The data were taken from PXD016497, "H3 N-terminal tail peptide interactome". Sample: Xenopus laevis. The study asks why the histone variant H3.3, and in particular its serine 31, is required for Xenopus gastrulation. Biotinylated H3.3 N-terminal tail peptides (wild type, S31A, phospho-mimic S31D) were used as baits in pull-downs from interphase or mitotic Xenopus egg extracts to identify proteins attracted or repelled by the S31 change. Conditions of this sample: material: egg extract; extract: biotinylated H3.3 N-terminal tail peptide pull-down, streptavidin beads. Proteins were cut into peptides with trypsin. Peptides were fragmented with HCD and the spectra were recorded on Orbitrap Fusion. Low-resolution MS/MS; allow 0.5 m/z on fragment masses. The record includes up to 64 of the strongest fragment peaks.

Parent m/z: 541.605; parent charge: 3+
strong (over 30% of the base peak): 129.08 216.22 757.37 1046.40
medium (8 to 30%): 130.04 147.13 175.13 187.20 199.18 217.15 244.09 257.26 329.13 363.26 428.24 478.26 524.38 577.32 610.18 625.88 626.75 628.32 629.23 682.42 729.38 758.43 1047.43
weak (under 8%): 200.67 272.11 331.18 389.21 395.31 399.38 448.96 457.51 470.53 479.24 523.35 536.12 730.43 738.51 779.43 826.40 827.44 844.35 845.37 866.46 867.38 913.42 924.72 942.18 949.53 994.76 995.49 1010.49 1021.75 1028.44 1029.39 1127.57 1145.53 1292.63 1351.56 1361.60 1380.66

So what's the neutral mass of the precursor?
1621.793 Da, the result of (m/z minus 1.00728) times 3.

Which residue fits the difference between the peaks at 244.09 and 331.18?
A gap of 87.09 fits serine (S), residue mass 87.03.

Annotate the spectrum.
1046.40 b10, 757.37 b7, 478.26 y4, 628.32 b6, 1047.43 b10 isotope, 758.43 b7 isotope, 428.24 b4, 244.09 y2, 629.23 b6 isotope, 329.13 b3, 729.38 a7, 577.32 y5, 826.40 b8-H2O, 779.43 y7, 523.35 b5-H2O, 331.18 y3, 479.24 y4 isotope, 844.35 b8, 1145.53 b11, 1028.44 b10-H2O, 866.46 y8, 913.42 b9-H2O, 1361.60 b13-H2O, 1292.63 b12, 995.49 y9, 1127.57 b11-H2O

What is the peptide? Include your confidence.
DGRVLSESSDVFSKP (99%)

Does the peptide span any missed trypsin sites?
The sequence shows 1: after R3.

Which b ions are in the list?
b3, b4, b6, b7, b8, b10, b11 and b12.

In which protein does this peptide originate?
Keratin, type II cytoskeletal 8 (P08776), residues 488 to 502 (not unique: other genes encoding it, 2).

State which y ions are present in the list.
y2, y3, y4, y5, y7, y8 and y9.